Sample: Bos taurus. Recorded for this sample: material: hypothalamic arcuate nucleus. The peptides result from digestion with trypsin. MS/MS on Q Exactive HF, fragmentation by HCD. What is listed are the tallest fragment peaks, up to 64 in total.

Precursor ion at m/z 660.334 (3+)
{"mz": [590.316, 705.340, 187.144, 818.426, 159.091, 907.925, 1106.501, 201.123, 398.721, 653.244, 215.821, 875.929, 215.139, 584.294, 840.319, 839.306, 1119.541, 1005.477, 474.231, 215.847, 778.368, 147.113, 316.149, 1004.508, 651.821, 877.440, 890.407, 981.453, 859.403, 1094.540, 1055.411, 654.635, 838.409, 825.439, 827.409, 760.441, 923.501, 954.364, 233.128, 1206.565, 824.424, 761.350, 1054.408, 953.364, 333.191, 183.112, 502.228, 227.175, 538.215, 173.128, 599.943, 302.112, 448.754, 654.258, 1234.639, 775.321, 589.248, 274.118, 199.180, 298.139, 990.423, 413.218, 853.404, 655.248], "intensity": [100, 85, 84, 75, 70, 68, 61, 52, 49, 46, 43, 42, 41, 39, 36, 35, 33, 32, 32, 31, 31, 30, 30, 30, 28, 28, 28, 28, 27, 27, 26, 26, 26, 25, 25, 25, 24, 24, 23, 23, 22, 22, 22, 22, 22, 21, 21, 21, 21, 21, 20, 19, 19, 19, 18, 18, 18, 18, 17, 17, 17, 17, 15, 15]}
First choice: EVPAGQYPFIVTSDDGRK
P(correct): 90%
Molecular formula: C88H135N23O29
Calculated mass: 1977.9796 Da
Intensity explained: 17%
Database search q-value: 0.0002
Protein match: 5'-nucleotidase (NT5E, Q05927)
Taxon: Bos taurus
Measured neutral mass: 1977.980 Da
Fragment assignments: 907.93 = b17-H2O++, 201.12 = a2, 875.93 = y16++, 584.29 = y16+++, 778.37 = y7, 147.11 = y1, 877.44 = y8, 827.41 = y15++, 761.35 = y7-NH3, 1234.64 = y11
Apparently also in the isolation window: YPIEHGIITNWDDM[Oxidation]EK, charge 3, m/z 659.64; its peaks: 538.22 = y4, 653.24 = y5, 923.50 = b8, 953.36 = y7, 1054.41 = y8